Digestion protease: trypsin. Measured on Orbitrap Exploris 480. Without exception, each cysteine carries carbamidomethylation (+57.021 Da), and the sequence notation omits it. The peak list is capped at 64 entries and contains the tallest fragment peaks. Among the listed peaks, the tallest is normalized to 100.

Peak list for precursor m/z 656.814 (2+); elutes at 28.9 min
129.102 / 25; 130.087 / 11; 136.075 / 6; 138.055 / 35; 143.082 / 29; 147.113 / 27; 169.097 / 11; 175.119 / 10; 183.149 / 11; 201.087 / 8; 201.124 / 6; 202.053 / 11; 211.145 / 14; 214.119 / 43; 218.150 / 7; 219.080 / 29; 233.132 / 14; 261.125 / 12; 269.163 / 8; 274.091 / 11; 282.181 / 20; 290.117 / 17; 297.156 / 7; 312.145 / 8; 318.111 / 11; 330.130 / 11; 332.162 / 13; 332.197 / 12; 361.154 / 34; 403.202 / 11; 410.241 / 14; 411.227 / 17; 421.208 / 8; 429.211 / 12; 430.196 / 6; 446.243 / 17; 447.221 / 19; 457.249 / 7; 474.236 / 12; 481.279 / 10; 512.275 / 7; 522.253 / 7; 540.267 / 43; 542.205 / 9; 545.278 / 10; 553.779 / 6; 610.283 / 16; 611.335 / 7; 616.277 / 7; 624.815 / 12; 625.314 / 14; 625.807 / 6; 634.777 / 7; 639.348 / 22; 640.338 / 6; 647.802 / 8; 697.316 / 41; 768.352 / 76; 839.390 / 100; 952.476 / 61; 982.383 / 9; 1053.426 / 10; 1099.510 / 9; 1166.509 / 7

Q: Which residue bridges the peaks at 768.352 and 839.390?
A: The residue mass of alanine (A) is 71.037, which matches the gap of 71.038.

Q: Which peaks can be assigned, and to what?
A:
  147.113 y1 +K
  218.150 y2 +A
  332.197 y3 +N
  447.221 y4 +D
  610.283 y5 +Y
  697.316 y6 +S
  768.352 y7 +A
  839.390 y8 +A
  952.476 y9 +L
  1099.510 y10 +M[Oxidation]
  143.082 b2 +AA
  214.119 b3 +A
  361.154 b4 +M[Oxidation]
  474.236 b5 +L
  545.278 b6 +A
  1166.509 b12
  129.102 y1-H2O
  130.087 y1-NH3
  201.124 y2-NH3
  429.211 y4-H2O
  430.196 y4-NH3
  297.156 b4-CH4SO
  410.241 b5-CH4SO
  481.279 b6-CH4SO
  639.348 b8-CH4SO
  446.243 a5
  624.815 parent-CH4SO²⁺
  647.802 parent-H2O²⁺
  219.080 int. AM[Oxidation]
  233.132 int. M[Oxidation]L-CO
  261.125 int. M[Oxidation]L
  290.117 int. AAM[Oxidation]
  332.162 int. AM[Oxidation]L
  403.202 int. AAM[Oxidation]L
  136.075 imm Y
  625.314 parent-CH4SO²⁺ iso1

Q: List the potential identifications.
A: AAAM[Oxidation]LAASYDNAK
Probability correct: 99%
Other possibilities: -

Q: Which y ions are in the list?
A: y1, y2, y3, y4, y5, y6, y7, y8, y9 and y10.

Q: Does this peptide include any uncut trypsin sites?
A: No.